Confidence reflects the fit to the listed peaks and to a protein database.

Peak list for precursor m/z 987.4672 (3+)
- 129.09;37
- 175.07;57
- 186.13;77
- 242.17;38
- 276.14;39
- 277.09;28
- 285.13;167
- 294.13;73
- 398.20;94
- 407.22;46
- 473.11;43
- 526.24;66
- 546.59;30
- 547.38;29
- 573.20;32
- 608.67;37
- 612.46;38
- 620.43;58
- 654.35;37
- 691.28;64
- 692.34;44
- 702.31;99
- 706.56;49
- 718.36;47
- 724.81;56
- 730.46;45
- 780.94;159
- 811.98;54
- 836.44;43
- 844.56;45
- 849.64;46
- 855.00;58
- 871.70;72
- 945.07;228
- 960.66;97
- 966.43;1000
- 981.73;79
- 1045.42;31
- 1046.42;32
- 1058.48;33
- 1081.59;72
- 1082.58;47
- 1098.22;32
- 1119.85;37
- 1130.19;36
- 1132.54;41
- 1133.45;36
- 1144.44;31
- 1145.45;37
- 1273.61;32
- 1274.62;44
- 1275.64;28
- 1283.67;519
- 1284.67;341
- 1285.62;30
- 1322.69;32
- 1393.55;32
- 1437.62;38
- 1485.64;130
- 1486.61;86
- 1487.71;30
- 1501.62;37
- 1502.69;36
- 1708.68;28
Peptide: M[+15.9949]RHYEIVFM[+15.9949]VHPDQSEQVPGMIER
Match confidence: 90%
Other candidates: n/a
Mods: oxidation on M1 and oxidation on M9 | Formula: C128H198N36O39S3 | Precursor mass error: +0.6 ppm | Intensity explained: 19% | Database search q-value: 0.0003 | Observed mass: 2959.380 Da
What each peak is: {"b7": 945.07, "y13": 1485.64, "y6": 702.31, "y13 iso1": 1486.61, "b9++": 620.43, "y1": 175.07, "y14++": 811.98, "b13++": 844.56, "a2": 276.14, "y10": 1145.45, "b18++": 1130.19, "y9": 1058.48, "y10++": 573.20, "y11": 1273.61, "b23++": 1393.55}

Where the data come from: The protease here was trypsin. Fragmentation by HCD; spectra measured on Orbitrap Fusion. Expect fragment mass errors of up to 0.5 m/z.